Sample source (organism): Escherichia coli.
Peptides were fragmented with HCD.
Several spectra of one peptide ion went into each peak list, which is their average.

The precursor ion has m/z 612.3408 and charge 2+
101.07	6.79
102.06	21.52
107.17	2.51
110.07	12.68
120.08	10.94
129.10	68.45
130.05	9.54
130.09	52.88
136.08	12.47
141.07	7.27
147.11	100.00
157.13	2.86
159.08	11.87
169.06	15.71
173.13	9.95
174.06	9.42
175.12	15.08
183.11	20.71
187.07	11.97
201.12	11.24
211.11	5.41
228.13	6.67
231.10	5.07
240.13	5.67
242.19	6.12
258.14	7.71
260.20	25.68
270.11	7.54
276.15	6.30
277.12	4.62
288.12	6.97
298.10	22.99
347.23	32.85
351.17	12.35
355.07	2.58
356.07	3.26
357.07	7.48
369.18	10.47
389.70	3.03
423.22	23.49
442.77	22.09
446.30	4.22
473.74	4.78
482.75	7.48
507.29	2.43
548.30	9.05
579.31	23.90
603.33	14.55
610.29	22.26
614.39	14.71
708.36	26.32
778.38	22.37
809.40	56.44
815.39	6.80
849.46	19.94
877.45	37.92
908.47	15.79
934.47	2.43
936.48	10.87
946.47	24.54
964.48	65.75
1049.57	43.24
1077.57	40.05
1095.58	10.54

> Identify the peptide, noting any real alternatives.
- E[-18.0106]VENRPAVSLK	0.99

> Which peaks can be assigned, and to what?
imm(E) at 102.06 | y1-H2O at 129.10 | y1-NH3 at 130.09 | y1 at 147.11 | int SL-CO at 173.13 | a2 at 183.11 | int SL at 201.12 | b2 at 211.11 | int AVS-H2O at 240.13 | y2-H2O at 242.19 | int AVS at 258.14 | y2 at 260.20 | y3 at 347.23 | b7++ at 389.70 | y8++ at 442.77 | y4 at 446.30 | b9-H2O++ at 473.74 | b9++ at 482.75 | y9++ at 507.29 | parent-H2O++ at 603.33 | b5 at 610.29 | y6 at 614.39 | b7 at 778.38 | a8 at 849.46 | b8 at 877.45 | a9 at 936.48 | b9-H2O at 946.47 | b9 at 964.48 | a10 at 1049.57 | b10 at 1077.57

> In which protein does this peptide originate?
Uncharacterized protein YjbR (yjbR, P0AF50), residues 41 to 51.

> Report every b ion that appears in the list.
b2, b5, b7, b8, b9 and b10.